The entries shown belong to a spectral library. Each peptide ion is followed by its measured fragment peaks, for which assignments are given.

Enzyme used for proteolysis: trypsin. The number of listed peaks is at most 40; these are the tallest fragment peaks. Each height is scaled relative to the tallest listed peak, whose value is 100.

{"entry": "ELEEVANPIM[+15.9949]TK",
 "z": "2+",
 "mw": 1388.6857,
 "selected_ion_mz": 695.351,
 "productMz": [1387.729, 1369.677, 1199.563, 1147.566, 1018.523, 1000.504, 889.482, 790.414, 726.415, 719.374, 655.375, 605.334, 541.336, 501.220, 483.209, 395.196, 372.177, 358.176, 354.171, 340.150, 331.194, 259.093, 248.160, 243.131, 241.087, 229.128, 225.123, 215.139, 201.115, 197.130, 183.134, 174.160, 171.111, 156.136, 147.108, 129.101, 120.081, 110.069, 103.135, 102.056],
 "rel_int": [22, 5, 5, 17, 17, 5, 25, 52, 25, 28, 11, 52, 17, 8, 12, 17, 12, 9, 18, 7, 5, 25, 6, 18, 13, 5, 14, 36, 5, 18, 5, 37, 7, 12, 10, 100, 5, 6, 5, 20],
 "ion": ["", "", "", "y10", "y9", "", "y8", "y7", "y7-CH4SO", "y6", "y6-CH4SO", "y5", "y5-CH4SO", "b4", "b4-H2O", "y3", "b3", "", "", "", "", "internal EE", "y2", "b2", "", "", "b2-H2O", "a2", "", "", "", "", "", "", "", "y1-H2O", "", "", "", "a1"]}
Conf.: 99%

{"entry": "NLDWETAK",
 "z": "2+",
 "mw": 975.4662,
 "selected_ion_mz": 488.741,
 "productMz": [942.415, 872.418, 862.432, 775.416, 749.346, 731.333, 711.384, 634.319, 612.312, 450.232, 448.241, 431.170, 417.255, 400.986, 391.229, 319.198, 309.115, 302.126, 281.185, 265.119, 260.194, 244.165, 237.124, 228.132, 226.155, 217.132, 215.139, 211.115, 200.139, 183.117, 174.157, 159.089, 155.112, 147.112, 136.075, 130.077, 129.101, 120.081, 110.071, 103.123],
 "rel_int": [7, 9, 5, 11, 42, 5, 23, 20, 5, 7, 7, 5, 12, 4, 9, 12, 5, 6, 4, 5, 4, 100, 21, 7, 12, 12, 3, 5, 46, 13, 26, 8, 11, 20, 10, 9, 40, 11, 8, 10],
 "ion": ["", "", "y7", "", "y6", "y6-H2O", "", "y5", "", "", "y4", "", "", "", "", "y3", "", "", "", "", "", "", "", "b2", "", "", "", "", "a2", "", "", "imm(W)", "", "y1", "", "", "y1-H2O", "", "", ""]}
Conf.: 99%